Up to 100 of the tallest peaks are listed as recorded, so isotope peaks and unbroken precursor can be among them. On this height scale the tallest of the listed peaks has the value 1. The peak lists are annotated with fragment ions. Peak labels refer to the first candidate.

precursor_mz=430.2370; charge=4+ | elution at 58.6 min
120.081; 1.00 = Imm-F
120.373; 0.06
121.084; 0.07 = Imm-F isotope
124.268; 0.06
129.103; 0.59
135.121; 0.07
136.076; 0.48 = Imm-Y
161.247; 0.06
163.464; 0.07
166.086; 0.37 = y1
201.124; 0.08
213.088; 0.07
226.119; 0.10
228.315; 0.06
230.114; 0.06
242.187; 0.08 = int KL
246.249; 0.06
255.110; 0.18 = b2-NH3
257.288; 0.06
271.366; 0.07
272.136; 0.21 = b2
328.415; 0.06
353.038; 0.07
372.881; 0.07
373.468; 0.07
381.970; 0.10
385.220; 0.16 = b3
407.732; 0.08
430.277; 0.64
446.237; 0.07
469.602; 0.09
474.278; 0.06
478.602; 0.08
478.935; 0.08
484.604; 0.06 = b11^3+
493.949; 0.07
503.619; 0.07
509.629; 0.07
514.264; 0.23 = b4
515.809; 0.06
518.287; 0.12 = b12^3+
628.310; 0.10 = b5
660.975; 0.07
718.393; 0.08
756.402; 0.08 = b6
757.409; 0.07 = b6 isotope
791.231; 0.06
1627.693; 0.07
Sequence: DRIENKYKLKYTF 99%
PTMs: none
Chemical formula: C80H124N20O22
Monoisotopic mass: 1716.9199 Da
Backbone bonds with an ion: 7 of 12

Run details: Enzyme: Asp-N. Spectra from Orbitrap Exploris 480, fragmentation method HCD.